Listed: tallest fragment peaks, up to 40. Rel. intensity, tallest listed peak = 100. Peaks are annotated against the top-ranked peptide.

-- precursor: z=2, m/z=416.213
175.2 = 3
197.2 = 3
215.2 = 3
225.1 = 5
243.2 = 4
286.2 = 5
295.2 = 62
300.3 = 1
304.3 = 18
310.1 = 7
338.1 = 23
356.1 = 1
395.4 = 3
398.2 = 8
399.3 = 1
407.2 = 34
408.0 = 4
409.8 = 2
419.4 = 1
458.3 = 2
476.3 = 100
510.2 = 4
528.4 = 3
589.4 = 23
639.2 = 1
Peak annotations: 175.2 -> y1, 304.3 -> y2, 419.4 -> y3, 476.3 -> y4, 589.4 -> y5, 295.2 -> y5^2, 243.2 -> b2, 528.4 -> b5, 458.3 -> y4-H2O, 225.1 -> b2-H2O, 338.1 -> b3-H2O, 395.4 -> b4-H2O, 510.2 -> b5-H2O, 215.2 -> a2, 407.2 -> parent-H2O^2
Best match: EIIGDER (toss-up, 50%) / EILGDER (toss-up, 50%)
Measured neutral mass: 830.411 Da

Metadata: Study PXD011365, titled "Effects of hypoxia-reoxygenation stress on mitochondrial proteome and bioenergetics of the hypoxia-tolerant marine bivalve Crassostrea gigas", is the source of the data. Species: Magallana gigas. Recorded for this sample: material: gill mitochondria. Protease for the digest: trypsin. Spectra were acquired by CID fragmentation. MS2 resolution: low (0.5 m/z tolerance).